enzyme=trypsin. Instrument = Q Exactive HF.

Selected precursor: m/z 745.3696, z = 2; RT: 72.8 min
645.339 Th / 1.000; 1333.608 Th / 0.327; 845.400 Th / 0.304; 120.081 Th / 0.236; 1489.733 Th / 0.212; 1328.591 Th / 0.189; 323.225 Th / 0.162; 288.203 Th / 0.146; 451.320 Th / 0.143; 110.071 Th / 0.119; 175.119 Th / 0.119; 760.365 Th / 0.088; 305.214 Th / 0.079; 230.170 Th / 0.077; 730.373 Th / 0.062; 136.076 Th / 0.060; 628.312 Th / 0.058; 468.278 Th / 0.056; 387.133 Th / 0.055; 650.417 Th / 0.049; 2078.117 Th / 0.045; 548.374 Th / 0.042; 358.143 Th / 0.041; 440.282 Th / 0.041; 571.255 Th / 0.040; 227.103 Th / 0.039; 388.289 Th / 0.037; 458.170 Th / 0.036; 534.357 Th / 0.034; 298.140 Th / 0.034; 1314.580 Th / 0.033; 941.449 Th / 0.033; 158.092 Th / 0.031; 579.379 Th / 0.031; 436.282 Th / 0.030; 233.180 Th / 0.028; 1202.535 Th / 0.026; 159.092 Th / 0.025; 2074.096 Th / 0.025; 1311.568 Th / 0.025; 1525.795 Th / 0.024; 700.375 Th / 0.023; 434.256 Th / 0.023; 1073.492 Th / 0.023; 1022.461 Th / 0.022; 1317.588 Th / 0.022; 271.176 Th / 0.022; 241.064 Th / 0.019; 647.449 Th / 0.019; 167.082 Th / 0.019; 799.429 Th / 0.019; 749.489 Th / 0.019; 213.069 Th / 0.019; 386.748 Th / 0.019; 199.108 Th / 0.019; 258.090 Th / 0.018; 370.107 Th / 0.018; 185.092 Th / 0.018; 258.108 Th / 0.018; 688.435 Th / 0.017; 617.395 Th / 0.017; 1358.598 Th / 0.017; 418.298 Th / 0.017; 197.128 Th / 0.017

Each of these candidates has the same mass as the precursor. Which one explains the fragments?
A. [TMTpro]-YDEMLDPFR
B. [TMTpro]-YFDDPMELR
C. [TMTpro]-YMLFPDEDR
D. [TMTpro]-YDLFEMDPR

B fits best. b and y ions matched: 3 for A, 10 for B, 3 for C and 3 for D.

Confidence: near certain
Fragment annotation: imm(F) 120.081; imm(Y) 136.076; y1-NH3 158.092; y1 175.119; y2-NH3 271.176; y2 288.203; intact tag 305.214; internal PME 358.143; a1 440.282; b1 468.278; y5-NH3 628.312; y5 645.339; b3 730.373; y6 760.365; b4 845.400; y8 1022.461; b6 1073.492; b7 1202.535; precursor 1489.733